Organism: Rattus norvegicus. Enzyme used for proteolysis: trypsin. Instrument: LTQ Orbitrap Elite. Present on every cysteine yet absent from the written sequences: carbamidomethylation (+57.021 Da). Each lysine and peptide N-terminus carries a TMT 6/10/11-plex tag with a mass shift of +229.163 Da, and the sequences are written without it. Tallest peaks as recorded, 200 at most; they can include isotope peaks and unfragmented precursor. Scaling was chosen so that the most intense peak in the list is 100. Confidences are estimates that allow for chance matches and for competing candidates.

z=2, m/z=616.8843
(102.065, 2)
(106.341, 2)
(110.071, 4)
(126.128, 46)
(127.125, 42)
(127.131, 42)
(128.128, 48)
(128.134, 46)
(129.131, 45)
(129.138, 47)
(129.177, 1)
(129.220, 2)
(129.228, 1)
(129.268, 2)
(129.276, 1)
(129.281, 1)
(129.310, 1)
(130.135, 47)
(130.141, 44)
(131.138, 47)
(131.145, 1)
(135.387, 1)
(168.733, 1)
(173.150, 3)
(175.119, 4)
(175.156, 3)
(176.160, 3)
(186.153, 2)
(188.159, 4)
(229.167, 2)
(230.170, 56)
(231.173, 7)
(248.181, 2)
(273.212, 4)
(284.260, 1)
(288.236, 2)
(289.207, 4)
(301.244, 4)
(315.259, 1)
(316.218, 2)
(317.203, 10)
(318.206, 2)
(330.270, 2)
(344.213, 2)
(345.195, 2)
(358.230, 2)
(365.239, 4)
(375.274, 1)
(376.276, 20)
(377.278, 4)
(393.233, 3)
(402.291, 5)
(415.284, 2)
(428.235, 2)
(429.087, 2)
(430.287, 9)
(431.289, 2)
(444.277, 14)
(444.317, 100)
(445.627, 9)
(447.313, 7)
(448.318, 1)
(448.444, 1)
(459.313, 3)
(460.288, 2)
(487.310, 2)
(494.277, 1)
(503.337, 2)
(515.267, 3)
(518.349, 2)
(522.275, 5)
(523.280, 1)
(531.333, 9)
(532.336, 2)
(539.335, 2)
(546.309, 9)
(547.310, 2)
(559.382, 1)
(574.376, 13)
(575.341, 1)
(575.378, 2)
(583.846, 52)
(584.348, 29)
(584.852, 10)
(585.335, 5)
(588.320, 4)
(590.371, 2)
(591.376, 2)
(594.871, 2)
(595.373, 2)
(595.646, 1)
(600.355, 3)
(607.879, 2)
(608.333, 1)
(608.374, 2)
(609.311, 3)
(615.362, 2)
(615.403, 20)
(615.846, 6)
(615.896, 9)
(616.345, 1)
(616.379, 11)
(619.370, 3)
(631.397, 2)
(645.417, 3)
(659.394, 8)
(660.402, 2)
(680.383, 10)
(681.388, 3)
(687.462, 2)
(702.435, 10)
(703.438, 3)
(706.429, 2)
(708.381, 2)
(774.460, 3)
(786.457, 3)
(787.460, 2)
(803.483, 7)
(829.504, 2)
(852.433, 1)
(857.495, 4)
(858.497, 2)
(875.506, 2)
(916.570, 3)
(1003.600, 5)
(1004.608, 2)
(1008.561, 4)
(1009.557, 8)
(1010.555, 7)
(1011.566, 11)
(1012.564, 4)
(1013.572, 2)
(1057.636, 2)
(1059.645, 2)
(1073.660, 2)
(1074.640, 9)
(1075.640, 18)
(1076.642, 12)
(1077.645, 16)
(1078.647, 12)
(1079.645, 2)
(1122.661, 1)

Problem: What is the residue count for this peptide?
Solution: Residues: 8.

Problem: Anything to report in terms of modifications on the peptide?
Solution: No.

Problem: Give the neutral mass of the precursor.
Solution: With 1.00728 as the proton mass, (m/z − 1.00728) × 2 = 1231.754 Da.

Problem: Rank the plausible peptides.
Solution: SLTSPAAK
P(correct): 0.98

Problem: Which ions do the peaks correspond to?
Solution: reporter 126.128; reporter 127.125; reporter 127.131; reporter 128.128; reporter 128.134; reporter 129.131; reporter 129.138; reporter 130.135; reporter 130.141; reporter 131.138; reporter 131.145; tag ion 230.170; tag ion isotope 231.173; a1 289.207; b1 317.203; b1 isotope 318.206; y1 376.276; y1 isotope 377.278; a2 402.291; b2 430.287; b2 isotope 431.289; y2 447.313; y2 isotope 448.318; a3 503.337; y3 518.349; b3 531.333; b3 isotope 532.336; b4-H2O 600.355; precursor-H2O^2 607.879; y5 702.435; y5 isotope 703.438; b6 786.457; b6 isotope 787.460; y6 803.483; a7 829.504; b7 857.495; b7 isotope 858.497; y7 916.570

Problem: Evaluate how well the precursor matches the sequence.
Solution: The m/z calculates to 616.8844, so the error is -0.1 ppm.